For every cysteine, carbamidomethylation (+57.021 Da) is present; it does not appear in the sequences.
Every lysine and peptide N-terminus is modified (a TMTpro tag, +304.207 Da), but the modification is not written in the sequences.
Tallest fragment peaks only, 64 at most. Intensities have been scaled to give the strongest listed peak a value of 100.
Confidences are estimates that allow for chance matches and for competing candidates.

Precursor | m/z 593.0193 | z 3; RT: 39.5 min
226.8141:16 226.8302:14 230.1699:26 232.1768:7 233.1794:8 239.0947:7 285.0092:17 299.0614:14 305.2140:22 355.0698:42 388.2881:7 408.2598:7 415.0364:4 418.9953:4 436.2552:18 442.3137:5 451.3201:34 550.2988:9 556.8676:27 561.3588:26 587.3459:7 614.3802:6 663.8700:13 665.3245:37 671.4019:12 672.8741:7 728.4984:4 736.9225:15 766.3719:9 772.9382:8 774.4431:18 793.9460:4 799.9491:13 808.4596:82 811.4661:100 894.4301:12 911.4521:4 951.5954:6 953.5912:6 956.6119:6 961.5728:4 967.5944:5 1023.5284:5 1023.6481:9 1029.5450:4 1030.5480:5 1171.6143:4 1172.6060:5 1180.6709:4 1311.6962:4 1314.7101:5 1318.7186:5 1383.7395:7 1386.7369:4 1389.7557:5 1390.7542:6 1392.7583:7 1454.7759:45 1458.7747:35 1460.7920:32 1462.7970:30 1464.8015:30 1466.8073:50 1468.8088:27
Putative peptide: MNDTQKK
ID confidence: 0.99
Mods: only the fixed ones | Formula: C58[13C]21H136N14[15N]6O22S | Calculated mass: 1776.0385 Da | Bonds covered: 6 of 6 | Protein match: Cytidine deaminase (cdd, Q6MKE7) | Residues: 1-7 | Precursor neutral mass: 1776.036 Da
Ion assignments:
  451.3201 y1
  442.3137 y2++
  556.8676 y4++
  614.3802 y5++
  671.4019 y6++
  436.2552 b1
  550.2988 b2
  665.3245 b3
  766.3719 b4
  894.4301 b5
  663.8700 b6++
  408.2598 a1
  587.3459 p-NH3+++
  305.2140 intact tag

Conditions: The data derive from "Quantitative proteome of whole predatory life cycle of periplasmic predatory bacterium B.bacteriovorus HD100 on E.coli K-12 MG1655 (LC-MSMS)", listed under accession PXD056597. The sample is from Bdellovibrio bacteriovorus HD100. Experimental condition: strain: HD100 and K-12 MG1655; material: cell pellet; genotype: wild type; medium: Ca/HEPES buffer. The digestion used trypsin. MS used: Orbitrap Fusion Lumos.